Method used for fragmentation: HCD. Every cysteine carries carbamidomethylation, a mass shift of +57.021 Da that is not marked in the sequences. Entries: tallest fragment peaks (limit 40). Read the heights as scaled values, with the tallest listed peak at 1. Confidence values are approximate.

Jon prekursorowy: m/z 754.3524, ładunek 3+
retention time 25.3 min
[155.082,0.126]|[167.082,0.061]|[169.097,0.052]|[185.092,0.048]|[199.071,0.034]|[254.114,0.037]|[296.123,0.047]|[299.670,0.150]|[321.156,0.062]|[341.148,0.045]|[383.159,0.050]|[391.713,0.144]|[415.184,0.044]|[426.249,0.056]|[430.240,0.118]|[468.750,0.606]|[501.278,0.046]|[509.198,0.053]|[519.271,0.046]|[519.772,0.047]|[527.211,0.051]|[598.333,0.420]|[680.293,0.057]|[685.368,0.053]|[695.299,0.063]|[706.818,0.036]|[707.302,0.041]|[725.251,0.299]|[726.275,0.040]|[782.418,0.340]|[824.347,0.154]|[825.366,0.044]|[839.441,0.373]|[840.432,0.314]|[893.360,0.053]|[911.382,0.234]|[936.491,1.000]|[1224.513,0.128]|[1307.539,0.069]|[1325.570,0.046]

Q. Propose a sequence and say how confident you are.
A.
1. GPAGDEPAESPSETPGPSPAGPTR (0.99)

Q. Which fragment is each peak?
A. 155.082: b2, 167.082: SP-H2O internal, 169.097: PA internal, 185.092: SP internal, 299.670: y6²⁺, 341.148: PAGD internal, 391.713: y8²⁺, 415.184: PSET internal, 430.240: y4, 468.750: y10²⁺, 501.278: y5, 509.198: b6-H2O, 519.271: y11²⁺, 519.772: y11²⁺ 13C, 527.211: b6, 598.333: y6, 685.368: y7, 695.299: b8, 782.418: y8, 824.347: b9, 839.441: y9, 893.360: b10-H2O, 911.382: b10, 936.491: y10, 1224.513: b13, 1307.539: b14-H2O, 1325.570: b14

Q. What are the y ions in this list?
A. y4, y5, y6, y7, y8, y9, y10 and y11.

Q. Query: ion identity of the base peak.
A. The ion at m/z 936.491 is y10, corresponding to the last 10 residues (PGPSPAGPTR), charge 1+.